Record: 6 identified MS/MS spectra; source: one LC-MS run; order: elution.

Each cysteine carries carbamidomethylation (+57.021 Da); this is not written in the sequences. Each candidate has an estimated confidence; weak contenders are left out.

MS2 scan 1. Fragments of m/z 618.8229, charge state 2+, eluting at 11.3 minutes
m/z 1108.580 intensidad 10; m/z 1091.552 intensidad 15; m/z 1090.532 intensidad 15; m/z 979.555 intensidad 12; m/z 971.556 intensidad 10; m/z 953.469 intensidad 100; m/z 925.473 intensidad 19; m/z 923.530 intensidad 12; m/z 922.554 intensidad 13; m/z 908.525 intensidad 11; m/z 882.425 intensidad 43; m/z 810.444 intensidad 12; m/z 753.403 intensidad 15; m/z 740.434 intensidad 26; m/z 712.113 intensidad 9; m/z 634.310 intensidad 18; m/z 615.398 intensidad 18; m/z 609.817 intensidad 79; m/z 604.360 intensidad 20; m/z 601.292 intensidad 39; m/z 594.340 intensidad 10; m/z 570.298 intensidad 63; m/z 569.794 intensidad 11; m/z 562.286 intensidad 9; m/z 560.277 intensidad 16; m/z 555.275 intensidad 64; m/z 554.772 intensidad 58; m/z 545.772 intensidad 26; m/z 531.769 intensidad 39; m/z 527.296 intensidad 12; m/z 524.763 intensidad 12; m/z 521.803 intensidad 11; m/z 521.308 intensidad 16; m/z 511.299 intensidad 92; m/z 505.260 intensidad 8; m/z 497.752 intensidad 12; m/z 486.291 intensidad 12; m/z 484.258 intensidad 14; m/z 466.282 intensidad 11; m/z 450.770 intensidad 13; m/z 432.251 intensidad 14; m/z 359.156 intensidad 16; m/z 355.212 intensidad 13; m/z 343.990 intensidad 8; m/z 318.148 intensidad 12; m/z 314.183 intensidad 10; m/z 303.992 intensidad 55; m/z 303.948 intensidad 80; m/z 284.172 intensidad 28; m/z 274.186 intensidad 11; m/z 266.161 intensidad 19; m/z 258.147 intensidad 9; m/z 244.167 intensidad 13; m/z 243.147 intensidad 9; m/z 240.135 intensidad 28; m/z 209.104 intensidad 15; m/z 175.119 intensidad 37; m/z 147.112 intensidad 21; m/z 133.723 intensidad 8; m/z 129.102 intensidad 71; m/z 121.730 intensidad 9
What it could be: {"IGAREPEEAHK": 0.99}
PTMs: none
Precursor mass error: +4.4 ppm
Stretches of unproven order: G2-E5, P6-E7
Fragment annotation:
- 129.102: y1-H2O
- 147.112: y1
- 266.161: y2-H2O
- 284.172: y2
- 355.212: y3
- 484.258: y4
- 524.763: y9-H2O²⁺
- 527.296: b5
- 545.772: b10²⁺
- 562.286: y10²⁺
- 609.817: precursor-H2O²⁺
- 753.403: b7
- 882.425: b8
- 925.473: a9
- 953.469: b9
- 1090.532: b10

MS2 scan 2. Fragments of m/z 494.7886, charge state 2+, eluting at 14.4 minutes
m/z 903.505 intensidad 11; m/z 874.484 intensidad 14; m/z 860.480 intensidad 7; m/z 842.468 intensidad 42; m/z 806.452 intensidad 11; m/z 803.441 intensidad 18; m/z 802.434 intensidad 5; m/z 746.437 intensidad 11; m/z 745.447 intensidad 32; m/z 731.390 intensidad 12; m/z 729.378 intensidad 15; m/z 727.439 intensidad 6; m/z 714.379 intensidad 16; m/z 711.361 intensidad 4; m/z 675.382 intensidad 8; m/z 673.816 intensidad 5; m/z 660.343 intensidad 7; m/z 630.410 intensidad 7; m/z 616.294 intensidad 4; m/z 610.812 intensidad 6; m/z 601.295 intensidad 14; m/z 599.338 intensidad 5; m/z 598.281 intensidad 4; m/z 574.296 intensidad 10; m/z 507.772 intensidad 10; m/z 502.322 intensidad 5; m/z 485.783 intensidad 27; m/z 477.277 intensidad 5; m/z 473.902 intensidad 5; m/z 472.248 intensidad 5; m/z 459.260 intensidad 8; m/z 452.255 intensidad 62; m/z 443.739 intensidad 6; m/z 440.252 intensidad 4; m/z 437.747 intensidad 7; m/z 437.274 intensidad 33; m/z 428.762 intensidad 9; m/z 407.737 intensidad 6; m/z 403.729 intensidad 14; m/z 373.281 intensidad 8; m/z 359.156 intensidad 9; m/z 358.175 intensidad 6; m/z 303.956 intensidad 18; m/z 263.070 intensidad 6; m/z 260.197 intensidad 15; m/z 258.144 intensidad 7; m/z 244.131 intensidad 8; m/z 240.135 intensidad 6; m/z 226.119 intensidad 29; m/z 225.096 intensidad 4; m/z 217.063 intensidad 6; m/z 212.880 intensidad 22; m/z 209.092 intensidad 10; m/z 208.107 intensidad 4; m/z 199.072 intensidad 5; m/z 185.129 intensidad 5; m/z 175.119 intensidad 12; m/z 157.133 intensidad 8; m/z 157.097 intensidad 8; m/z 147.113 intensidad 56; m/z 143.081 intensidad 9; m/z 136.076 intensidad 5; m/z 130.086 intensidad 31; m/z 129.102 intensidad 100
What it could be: {"DKDKELLK": 0.99}
PTMs: none
Precursor mass error: +2.6 ppm
Stretches of unproven order: none
Fragment annotation:
- 129.102: y1-H2O
- 130.086: y1-NH3
- 147.113: y1
- 226.119: b2-H2O
- 244.131: b2
- 260.197: y2
- 359.156: b3
- 373.281: y3
- 428.762: y7-NH3²⁺
- 437.274: y7²⁺
- 485.783: precursor-H2O²⁺
- 502.322: y4
- 598.281: b5-H2O
- 616.294: b5
- 711.361: b6-H2O
- 727.439: y6-H2O
- 729.378: b6
- 745.447: y6
- 842.468: b7

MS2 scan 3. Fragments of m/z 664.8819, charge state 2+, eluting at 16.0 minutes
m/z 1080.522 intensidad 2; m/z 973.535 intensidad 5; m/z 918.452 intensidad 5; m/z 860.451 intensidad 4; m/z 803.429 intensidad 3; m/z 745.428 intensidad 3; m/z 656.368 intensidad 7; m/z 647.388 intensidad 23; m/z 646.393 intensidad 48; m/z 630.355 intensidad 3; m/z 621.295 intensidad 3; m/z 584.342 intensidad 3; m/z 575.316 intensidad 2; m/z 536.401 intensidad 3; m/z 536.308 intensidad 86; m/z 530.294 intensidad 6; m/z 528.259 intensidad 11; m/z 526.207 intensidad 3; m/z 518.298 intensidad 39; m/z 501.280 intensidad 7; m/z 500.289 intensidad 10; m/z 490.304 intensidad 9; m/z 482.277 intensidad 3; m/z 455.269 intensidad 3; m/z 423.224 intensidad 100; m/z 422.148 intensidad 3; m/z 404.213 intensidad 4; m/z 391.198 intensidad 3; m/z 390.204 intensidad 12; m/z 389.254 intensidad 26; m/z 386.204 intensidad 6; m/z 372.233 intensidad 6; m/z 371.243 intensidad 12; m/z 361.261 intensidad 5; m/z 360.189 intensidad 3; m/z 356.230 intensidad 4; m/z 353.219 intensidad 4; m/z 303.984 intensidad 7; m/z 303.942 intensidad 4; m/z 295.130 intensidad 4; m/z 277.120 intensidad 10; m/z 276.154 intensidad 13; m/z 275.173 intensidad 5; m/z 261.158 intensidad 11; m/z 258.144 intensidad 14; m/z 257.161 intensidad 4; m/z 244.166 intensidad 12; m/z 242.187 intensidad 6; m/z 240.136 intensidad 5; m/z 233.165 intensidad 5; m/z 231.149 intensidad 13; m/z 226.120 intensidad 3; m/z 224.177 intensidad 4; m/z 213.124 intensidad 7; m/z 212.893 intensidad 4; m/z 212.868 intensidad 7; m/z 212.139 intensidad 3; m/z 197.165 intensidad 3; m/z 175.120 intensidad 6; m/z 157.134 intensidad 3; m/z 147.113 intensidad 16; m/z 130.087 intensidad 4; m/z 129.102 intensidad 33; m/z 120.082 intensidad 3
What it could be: {"KNILDSKPTANK": 0.90}
PTMs: none
Precursor mass error: +2.5 ppm
Stretches of unproven order: K1-I3, S6-K7, P8-A10
Fragment annotation:
- 129.102: y1-H2O
- 130.087: y1-NH3
- 147.113: y1
- 226.120: b2-NH3
- 261.158: y2
- 356.230: b3
- 530.294: y5
- 584.342: b5
- 656.368: precursor-NH3²⁺
- 745.428: y7
- 860.451: y8
- 973.535: y9

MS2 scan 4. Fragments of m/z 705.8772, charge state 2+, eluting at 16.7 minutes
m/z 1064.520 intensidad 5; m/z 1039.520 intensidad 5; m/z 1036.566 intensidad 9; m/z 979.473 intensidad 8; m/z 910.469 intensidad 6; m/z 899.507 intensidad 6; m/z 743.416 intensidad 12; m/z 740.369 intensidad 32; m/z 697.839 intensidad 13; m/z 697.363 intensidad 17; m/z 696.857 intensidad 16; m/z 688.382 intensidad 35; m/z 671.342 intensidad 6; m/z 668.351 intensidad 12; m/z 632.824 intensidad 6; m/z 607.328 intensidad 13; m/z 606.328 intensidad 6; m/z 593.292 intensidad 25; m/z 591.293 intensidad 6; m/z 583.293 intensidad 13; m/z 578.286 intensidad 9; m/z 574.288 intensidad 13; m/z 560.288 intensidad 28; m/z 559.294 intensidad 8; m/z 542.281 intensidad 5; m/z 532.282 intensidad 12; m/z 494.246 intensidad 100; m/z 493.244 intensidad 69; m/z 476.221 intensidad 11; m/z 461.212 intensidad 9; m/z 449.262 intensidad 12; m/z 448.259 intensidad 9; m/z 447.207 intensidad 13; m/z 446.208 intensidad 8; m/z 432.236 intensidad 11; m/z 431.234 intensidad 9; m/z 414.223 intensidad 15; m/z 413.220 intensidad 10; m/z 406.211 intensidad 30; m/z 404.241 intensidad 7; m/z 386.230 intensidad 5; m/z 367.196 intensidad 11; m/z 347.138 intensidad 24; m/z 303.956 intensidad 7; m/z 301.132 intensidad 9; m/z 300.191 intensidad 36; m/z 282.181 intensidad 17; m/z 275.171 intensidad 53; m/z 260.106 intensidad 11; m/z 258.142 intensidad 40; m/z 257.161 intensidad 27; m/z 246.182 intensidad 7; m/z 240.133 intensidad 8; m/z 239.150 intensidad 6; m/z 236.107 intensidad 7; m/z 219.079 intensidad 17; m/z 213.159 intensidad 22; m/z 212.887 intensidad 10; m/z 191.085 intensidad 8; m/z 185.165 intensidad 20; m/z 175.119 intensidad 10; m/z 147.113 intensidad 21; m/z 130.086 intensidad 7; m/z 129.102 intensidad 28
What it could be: {"TSSVHRPPAMTVK": 0.90}
PTMs: none
Precursor mass error: -3.6 ppm
Stretches of unproven order: T1-V4, P7-M10
Fragment annotation:
- 129.102: y1-H2O
- 130.086: y1-NH3
- 147.113: y1
- 246.182: y2
- 532.282: y5-NH3
- 574.288: b11-H2O²⁺
- 583.293: b11²⁺
- 632.824: b12²⁺
- 668.351: b6
- 697.363: precursor-NH3²⁺
- 743.416: y7
- 899.507: y8
- 1036.566: y9
- 1064.520: b10

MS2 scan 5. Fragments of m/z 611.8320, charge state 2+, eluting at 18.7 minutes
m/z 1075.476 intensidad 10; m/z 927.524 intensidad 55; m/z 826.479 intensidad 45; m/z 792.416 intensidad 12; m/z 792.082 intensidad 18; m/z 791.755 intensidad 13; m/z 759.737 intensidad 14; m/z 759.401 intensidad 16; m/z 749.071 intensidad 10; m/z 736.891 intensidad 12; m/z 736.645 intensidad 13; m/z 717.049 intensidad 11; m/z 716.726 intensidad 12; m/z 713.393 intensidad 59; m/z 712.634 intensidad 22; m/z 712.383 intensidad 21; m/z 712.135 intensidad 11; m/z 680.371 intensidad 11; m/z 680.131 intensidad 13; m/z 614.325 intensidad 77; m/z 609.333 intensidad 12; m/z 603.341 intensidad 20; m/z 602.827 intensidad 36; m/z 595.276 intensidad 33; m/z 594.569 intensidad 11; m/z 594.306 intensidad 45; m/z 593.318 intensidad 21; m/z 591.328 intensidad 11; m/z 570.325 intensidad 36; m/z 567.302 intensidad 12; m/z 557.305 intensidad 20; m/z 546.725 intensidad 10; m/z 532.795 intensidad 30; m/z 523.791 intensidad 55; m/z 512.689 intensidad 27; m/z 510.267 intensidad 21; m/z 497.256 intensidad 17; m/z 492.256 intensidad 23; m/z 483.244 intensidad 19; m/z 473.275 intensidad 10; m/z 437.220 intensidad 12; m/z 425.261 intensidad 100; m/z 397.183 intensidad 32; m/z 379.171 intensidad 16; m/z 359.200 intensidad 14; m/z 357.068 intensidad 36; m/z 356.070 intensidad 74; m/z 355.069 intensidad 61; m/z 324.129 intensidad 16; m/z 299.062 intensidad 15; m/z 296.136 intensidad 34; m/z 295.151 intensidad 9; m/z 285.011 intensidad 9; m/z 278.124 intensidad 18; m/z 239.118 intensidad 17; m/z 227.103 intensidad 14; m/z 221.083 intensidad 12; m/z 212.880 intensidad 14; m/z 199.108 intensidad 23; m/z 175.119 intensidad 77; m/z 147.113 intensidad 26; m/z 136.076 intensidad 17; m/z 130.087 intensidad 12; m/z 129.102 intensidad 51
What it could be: {"SAHTLVGPTPSR": 0.99}
PTMs: none
Precursor mass error: +2.3 ppm
Stretches of unproven order: S1-A2, P8-T9, P10-S11
Fragment annotation:
- 175.119: y1
- 278.124: b3-H2O
- 296.136: b3
- 359.200: y3
- 379.171: b4-H2O
- 397.183: b4
- 492.256: b5-H2O
- 510.267: b5
- 523.791: y10-H2O²⁺
- 532.795: y10²⁺
- 557.305: y5
- 591.328: b6-H2O
- 602.827: precursor-H2O²⁺
- 609.333: b6
- 614.325: y6
- 713.393: y7
- 826.479: y8
- 927.524: y9

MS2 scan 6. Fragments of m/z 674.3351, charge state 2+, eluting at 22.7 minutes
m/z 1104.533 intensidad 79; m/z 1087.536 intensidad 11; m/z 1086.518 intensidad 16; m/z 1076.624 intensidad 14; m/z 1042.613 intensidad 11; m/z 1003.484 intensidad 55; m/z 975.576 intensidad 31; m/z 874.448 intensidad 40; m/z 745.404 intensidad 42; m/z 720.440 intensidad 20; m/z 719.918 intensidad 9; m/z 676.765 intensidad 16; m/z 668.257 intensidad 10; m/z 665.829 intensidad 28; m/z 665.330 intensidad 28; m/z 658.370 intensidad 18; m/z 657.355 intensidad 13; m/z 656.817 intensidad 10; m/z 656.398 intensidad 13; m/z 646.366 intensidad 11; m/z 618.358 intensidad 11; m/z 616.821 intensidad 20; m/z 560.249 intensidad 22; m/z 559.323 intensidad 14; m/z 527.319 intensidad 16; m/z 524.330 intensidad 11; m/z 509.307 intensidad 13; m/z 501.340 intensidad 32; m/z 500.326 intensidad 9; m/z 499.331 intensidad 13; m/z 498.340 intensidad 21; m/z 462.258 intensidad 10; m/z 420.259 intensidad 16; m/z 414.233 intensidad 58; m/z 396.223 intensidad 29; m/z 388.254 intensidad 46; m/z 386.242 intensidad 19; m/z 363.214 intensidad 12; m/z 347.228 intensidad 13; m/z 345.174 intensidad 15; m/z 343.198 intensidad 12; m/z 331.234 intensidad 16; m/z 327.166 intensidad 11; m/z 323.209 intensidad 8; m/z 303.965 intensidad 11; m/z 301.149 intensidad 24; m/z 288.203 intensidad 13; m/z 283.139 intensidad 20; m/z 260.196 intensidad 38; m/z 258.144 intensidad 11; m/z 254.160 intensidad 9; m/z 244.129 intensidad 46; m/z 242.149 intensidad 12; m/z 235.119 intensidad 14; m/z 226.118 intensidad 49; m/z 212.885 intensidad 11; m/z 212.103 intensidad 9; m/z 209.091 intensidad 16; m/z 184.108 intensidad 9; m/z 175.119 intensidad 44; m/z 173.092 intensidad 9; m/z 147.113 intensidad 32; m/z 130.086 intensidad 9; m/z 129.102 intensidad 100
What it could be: {"DKTEESCPILR": 0.99}
PTMs: only the fixed ones
Precursor mass error: +4.2 ppm
Stretches of unproven order: P8-I9
Fragment annotation:
- 175.119: y1
- 226.118: b2-H2O
- 244.129: b2
- 288.203: y2
- 327.166: b3-H2O
- 345.174: b3
- 498.340: y4
- 616.821: y10²⁺
- 658.370: y5
- 665.330: precursor-H2O²⁺
- 665.829: precursor-H2O²⁺ isotope
- 745.404: y6
- 874.448: y7
- 1003.484: y8
- 1086.518: y9-H2O
- 1104.533: y9

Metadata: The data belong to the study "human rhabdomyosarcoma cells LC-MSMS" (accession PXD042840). The sample originates from Homo sapiens. Sample details: strain: RD cell line; EV-A71 strain H; material: cells; medium: DMEM with 2% FBS; treatment: EV-A71 infection + vehicle (PBS); dose: MOI 0.01; time: 24 h. The protease used was trypsin. The peptide ions were fragmented by HCD; the mass spectrometer was Q Exactive HF.